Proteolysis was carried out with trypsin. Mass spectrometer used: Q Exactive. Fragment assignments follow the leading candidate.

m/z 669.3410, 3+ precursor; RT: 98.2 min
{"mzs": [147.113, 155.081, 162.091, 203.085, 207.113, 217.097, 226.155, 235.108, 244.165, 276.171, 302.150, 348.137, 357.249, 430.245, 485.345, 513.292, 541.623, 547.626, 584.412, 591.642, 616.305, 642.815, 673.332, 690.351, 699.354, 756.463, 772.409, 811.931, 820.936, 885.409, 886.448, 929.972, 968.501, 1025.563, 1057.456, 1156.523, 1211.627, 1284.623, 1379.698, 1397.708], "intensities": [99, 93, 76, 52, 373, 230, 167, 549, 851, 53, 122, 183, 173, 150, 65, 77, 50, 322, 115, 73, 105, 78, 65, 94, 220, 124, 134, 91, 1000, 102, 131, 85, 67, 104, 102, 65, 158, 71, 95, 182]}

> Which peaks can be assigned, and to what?
y16++ (820.936), y2+ (244.165), b2+ (235.108), a2+ (207.113), y16+++ (547.626), b2-H2O+ (217.097), b3-H2O+ (348.137), y3+ (357.249), y2-H2O+ (226.155), y12+ (1211.627), int. PGFK (430.245), y15++ (772.409), y17++ (886.448), y7+ (756.463), int. PGF (302.150), y5+ (584.412), int. PGFKGE (616.305), y10+ (1025.563), y1+ (147.113), int. PG (155.081), y16-H2O++ (811.931), y18++ (929.972), y4+ (485.345), int. FK (276.171)

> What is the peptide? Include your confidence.
FSMPGFKGEGPDGDVKLPK - 99%